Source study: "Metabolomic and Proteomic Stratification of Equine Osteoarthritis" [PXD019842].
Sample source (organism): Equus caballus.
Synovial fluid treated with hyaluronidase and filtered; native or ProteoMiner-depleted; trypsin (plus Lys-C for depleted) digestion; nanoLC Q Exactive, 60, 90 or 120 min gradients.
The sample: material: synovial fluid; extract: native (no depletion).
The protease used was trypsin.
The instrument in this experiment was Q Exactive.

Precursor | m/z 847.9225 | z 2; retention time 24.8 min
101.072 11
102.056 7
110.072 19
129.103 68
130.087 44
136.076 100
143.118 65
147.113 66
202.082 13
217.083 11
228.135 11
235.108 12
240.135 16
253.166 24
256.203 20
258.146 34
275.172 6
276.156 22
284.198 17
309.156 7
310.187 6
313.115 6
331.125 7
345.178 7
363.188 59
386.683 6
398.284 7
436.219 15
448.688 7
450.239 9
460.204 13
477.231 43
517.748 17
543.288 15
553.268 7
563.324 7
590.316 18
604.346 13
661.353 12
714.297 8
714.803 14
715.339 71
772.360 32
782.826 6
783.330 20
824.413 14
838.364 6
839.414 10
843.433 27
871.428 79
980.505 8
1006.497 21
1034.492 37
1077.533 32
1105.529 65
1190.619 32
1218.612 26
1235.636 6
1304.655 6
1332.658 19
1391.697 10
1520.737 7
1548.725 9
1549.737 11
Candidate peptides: {"(cam)-LRSEGDGVYALNSEK": "tentative, 40%", "LRSE(cam)GDGVYALNSEK": "speculative, 20%", "LRSEGD(cam)GVYALNSEK": "speculative, 5%"}
Annotated peaks under the best match: immonium E = 102.056, y1-H2O = 129.103, y1-NH3 = 130.087, immonium Y = 136.076, a1 = 143.118, y1 = 147.113, int(NS) = 202.082, int(SE) = 217.083, int(LN) = 228.135, int(YA) = 235.108, y2-H2O = 258.146, y2 = 276.156, b2-NH3 = 310.187, int(NSE-H2O) = 313.115, int(NSE) = 331.125, y3-H2O = 345.178, y3 = 363.188, b7++ = 386.683, b8++ = 436.219, y4-NH3 = 460.204, y4 = 477.231, b9++ = 517.748, b4 = 543.288, b10++ = 553.268, y5 = 590.316, y6 = 661.353, b6 = 715.339, b7 = 772.360, y7 = 824.413, precursor-NH3++ = 839.414, a8 = 843.433, b8 = 871.428, y9 = 980.505, a9 = 1006.497, b9 = 1034.492, a10 = 1077.533, b10 = 1105.529, a11 = 1190.619, b11 = 1218.612, a12 = 1304.655, b12 = 1332.658, a14 = 1520.737, b14 = 1548.725, b14 M+1 = 1549.737